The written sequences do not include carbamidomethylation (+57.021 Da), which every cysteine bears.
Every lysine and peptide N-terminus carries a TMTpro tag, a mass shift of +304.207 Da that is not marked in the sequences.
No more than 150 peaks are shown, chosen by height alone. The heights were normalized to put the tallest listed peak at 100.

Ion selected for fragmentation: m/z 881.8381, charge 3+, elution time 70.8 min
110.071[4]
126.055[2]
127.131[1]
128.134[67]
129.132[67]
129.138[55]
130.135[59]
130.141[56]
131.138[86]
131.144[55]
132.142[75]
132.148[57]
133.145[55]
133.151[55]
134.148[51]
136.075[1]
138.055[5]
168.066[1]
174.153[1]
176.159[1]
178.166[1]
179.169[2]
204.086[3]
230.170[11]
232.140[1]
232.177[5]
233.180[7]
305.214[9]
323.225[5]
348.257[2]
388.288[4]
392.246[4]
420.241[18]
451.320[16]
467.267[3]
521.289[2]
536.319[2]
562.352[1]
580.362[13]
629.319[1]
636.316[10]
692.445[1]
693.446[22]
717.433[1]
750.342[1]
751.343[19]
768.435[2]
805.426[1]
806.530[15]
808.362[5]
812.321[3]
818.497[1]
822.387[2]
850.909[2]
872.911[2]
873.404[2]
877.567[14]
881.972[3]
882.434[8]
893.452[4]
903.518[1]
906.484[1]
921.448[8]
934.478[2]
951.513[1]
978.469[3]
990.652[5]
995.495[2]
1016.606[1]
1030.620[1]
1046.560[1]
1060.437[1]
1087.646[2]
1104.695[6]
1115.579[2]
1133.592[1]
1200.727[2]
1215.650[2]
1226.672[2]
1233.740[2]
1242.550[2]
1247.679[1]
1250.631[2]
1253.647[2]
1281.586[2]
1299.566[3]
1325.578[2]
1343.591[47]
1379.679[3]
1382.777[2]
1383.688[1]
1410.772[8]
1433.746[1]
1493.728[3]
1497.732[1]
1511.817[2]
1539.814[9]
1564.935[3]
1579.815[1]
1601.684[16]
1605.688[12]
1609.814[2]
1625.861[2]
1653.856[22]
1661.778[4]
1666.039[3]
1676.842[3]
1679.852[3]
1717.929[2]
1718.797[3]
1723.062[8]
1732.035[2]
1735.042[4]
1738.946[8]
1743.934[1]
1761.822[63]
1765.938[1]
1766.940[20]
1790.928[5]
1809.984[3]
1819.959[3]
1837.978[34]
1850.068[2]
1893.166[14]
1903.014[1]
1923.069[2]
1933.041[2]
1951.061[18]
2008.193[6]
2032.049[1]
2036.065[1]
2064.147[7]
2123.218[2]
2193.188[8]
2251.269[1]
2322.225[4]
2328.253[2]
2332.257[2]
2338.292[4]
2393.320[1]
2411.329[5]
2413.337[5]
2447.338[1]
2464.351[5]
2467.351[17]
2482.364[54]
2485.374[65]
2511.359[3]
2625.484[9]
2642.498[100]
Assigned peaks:
451.320	y1+ +K
580.362	y2+ +E
693.446	y3+ +L
806.530	y4+ +I
877.567	y5+ +A
990.652	y6+ +L
1104.695	y7+ +N
1233.740	y8+ +E
1666.039	y9+ +K
1723.062	y10+ +G
1893.166	y12+ +GI
2008.193	y13+ +D
2123.218	y14+ +D
392.246	b1+ +S
521.289	b2+ +E
636.316	b3+ +D
751.343	b4+ +D
808.362	b5+ +G
921.448	b6+ +I
978.469	b7+ +G
1410.772	b8+ +K
1539.814	b9+ +E
1653.856	b10+ +N
1766.940	b11+ +L
1837.978	b12+ +A
1951.061	b13+ +I
2064.147	b14+ +L
2193.188	b15+ +E
562.352	y2-H2O+
1819.959	b12-H2O+
1933.041	b13-H2O+
893.452	a6+
1382.777	a8+
1511.817	a9+
1625.861	a10+
1738.946	a11+
1809.984	a12+
1923.069	a13+
305.214	whole tag
127.131	reporter ion
128.134	reporter ion
129.132	reporter ion
129.138	reporter ion
130.135	reporter ion
130.141	reporter ion
131.138	reporter ion
131.144	reporter ion
132.142	reporter ion
132.148	reporter ion
133.145	reporter ion
133.151	reporter ion
134.148	reporter ion
Best match: SEDDGIGKENLAILEK
How sure: very strong
Elemental formula: C97[13C]21H198N22[15N]6O38
Calculated mass: 2642.4948 Da
Mass error: -0.9 ppm
Intensity explained: 64%
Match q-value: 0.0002
Protein match: E2 ubiquitin-conjugating enzyme (Ube2q1, F7FI50)
Residues: 217-232
Order not fixed by the main ion series: none

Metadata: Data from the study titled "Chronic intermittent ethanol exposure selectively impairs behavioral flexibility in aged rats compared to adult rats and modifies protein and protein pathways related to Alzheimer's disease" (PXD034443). Sample species: Rattus norvegicus. Sample details: material: hippocampus; time: aged (70 weeks old at start); tmt mix: ethanol gavage and water gavage rats; fraction: 22. The protease here was trypsin. The measurements were made on Q Exactive HF.